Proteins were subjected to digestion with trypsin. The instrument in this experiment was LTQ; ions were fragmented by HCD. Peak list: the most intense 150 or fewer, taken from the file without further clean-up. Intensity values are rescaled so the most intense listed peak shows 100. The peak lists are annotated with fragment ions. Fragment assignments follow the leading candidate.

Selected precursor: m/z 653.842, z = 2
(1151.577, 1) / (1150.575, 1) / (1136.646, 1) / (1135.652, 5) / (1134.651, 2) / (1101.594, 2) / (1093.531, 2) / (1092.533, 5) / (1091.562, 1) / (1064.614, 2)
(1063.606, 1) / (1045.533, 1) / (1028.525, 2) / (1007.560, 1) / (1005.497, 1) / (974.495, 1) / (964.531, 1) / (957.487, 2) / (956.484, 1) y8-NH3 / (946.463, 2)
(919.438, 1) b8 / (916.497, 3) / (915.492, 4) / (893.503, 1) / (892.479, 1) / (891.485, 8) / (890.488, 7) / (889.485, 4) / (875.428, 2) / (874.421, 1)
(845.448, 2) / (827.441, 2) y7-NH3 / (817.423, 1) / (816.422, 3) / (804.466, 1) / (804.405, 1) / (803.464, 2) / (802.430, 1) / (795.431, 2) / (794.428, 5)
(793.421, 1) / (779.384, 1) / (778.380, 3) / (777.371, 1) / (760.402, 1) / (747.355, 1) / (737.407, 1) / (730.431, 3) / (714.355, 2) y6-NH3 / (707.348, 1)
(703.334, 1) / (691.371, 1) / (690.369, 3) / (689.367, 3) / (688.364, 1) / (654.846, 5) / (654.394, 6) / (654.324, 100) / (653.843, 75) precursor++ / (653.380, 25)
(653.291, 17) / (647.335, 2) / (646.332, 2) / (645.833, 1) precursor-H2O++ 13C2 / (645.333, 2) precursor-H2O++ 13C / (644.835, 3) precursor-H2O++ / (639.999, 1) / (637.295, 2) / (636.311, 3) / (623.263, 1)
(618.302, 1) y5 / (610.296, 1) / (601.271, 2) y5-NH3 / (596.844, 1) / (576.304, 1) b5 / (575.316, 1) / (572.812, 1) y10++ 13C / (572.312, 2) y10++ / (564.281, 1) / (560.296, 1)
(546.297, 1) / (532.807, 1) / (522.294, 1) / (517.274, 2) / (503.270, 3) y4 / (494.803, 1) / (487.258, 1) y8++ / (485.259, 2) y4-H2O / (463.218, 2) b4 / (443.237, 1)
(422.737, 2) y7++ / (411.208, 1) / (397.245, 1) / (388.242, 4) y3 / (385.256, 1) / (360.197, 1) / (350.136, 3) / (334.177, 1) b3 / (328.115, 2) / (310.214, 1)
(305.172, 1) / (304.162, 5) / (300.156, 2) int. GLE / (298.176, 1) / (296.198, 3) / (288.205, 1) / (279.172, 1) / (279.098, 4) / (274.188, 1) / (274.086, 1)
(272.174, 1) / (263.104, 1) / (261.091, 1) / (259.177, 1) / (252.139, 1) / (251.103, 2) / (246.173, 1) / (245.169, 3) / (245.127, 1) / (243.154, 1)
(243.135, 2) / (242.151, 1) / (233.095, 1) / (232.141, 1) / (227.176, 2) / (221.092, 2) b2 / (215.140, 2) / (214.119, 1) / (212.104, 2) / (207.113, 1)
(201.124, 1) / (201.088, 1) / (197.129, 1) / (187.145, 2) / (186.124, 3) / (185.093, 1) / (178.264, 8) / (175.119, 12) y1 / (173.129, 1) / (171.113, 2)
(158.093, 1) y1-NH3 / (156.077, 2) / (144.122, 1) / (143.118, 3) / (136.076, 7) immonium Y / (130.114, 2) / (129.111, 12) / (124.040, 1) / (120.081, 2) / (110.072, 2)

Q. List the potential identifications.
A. {"YGLELLDDGRR": "99%"}

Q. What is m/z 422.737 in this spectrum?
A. m/z 422.737 represents y7++, namely the last 7 residues (LLDDGRR), charge 2+.